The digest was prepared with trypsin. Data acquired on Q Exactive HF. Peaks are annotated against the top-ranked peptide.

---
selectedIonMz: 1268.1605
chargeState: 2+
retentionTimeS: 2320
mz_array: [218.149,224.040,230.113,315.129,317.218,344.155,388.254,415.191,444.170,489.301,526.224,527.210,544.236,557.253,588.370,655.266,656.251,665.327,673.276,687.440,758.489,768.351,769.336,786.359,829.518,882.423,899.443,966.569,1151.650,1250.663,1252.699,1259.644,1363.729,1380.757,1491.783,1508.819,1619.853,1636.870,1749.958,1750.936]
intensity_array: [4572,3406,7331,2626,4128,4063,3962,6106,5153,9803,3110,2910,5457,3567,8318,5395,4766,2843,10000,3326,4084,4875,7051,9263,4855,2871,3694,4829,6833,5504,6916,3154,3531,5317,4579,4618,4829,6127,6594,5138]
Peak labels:
- 218.15: y2
- 317.22: y3
- 388.25: y4
- 489.30: y5
- 588.37: y6
- 687.44: y7
- 829.52: y9
- 966.57: y10
- 1151.65: y13
- 1252.70: y14
- 1380.76: y15
- 1508.82: y16
- 1636.87: y17
- 1749.96: y18
- 230.11: b2
- 344.16: b3
- 415.19: b4
- 544.24: b5
- 673.28: b6
- 786.36: b7
- 899.44: b8
- 1363.73: y15-NH3
- 1491.78: y16-NH3
- 1619.85: y17-NH3
- 526.22: b5-H2O
- 527.21: b5-NH3
- 655.27: b6-H2O
- 656.25: b6-NH3
- 768.35: b7-H2O
- 769.34: b7-NH3
- 882.42: b8-NH3
- 1259.64: p-NH3(2+)
- 315.13: int NAE
- 444.17: int NAEE
Peptide: TQNAEEIIQQQTGGAHAAVVTAVAK (confident)
Modifications: none
Chemical formula: C107H179N33O38
Monoisotopic mass: 2534.3089 Da
Cleavages seen: 19 of 24
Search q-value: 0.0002